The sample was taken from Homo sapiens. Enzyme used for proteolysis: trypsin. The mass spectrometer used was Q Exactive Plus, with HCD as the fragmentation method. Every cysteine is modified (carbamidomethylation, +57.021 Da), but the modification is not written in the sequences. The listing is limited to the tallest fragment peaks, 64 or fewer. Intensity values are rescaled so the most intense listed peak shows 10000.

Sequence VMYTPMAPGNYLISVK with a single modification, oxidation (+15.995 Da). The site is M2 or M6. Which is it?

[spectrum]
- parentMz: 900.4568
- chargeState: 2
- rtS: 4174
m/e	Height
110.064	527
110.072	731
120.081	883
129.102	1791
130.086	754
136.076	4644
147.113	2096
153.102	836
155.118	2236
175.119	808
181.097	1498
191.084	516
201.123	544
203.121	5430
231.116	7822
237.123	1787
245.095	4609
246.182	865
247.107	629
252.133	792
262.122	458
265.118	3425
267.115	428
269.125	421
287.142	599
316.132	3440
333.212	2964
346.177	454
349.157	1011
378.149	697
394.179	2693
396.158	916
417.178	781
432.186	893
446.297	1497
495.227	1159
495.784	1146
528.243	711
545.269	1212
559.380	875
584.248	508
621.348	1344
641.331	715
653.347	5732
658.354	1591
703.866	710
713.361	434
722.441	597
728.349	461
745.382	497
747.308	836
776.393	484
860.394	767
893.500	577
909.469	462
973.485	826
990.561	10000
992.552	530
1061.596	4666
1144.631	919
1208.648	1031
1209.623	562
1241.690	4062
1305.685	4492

It sits on M6: VMYTPM[+15.9949]APGNYLISVK. b2 at 231.116, y12^2 at 653.347 and y12 at 1305.685 can be matched with the modification on M6, but not with it on M2.

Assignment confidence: 99%
Labelled peaks:
129.10  y1-H2O
130.09  y1-NH3
136.08  Imm-Y
147.11  y1
201.12  int IS
203.12  a2
231.12  b2
237.12  int YT-CO
245.10  int PM[+15.9949]
246.18  y2
247.11  int YT-H2O
265.12  int YT
269.13  int PGN
316.13  int PM[+15.9949]A
333.21  y3
378.15  int MYT-H2O
394.18  b3
396.16  int MYT
417.18  int TPM[+15.9949]A
432.19  int PGNY
446.30  y4
495.23  b4
495.78  y9^2
545.27  int PGNYL
559.38  y5
584.25  int PM[+15.9949]APGN
621.35  y12-CH4SO^2
653.35  y12^2
658.35  int PGNYLI
703.87  y13^2
722.44  y6
776.39  y14-H2O^2
893.50  y8
990.56  y9
1061.60  y10
1144.63  y11-CH4SO
1241.69  y12-CH4SO
1305.69  y12